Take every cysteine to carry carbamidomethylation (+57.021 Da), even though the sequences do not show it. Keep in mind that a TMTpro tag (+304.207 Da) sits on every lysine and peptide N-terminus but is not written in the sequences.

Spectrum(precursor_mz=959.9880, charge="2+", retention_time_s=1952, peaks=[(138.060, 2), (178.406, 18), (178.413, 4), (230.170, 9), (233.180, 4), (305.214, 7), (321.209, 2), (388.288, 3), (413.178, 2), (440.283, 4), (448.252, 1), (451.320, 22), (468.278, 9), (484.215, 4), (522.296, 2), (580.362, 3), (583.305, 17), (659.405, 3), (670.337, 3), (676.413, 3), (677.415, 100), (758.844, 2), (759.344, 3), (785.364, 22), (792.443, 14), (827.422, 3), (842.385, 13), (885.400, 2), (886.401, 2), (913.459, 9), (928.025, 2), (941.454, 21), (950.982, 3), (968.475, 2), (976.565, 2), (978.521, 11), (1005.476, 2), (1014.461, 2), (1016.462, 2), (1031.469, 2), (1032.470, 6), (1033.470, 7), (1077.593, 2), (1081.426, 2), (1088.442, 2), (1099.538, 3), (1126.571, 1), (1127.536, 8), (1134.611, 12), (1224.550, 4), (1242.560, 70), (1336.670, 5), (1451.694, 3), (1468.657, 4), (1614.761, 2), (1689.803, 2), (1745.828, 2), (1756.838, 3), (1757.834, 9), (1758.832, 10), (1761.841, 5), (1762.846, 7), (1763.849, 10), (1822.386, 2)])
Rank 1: YDSDGVWDPEK [confident, 99%]
Modified residues: only the fixed ones | Error: +0.5 ppm | Share of listed intensity explained: 72% | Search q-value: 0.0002 | Protein: Eukaryotic translation initiation factor 4E transporter (EIF4ENIF1, Q9NRA8) | Taxon: Homo sapiens | Neutral mass: 1917.961 Da | Order not fixed by the main ion series: none
Fragment annotation: y3 at 677.42 | b8 at 1242.56 | b4 at 785.36 | y1 at 451.32 | b6 at 941.45 | b2 at 583.31 | y4 at 792.44 | b5 at 842.39 | y7 at 1134.61 | y5 at 978.52 | b1 at 468.28 | a6 at 913.46 | b7 at 1127.54 | intact tag at 305.21 | y9 at 1336.67 | b8-H2O at 1224.55 | b10 at 1468.66 | a1 at 440.28 | a7 at 1099.54 | parent-H2O 2+ at 950.98 | y2 at 580.36 | y10 at 1451.69 | b3 at 670.34 | y3-H2O at 659.41 | y6 at 1077.59

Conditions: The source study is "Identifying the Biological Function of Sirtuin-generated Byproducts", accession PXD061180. Taxonomy: Homo sapiens. The sample: strain: HCT116; material: cell lysate; extract: soluble fraction after 48-58 °C heat gradient; multiplexed treatments: water control, O-acetyl-ADP-ribose, ADP-ribose, nicotinamide, NAD, AMP (1 mM each). The sample was digested using trypsin. For these measurements the instrument was Orbitrap Fusion Lumos and fragmentation was done by HCD.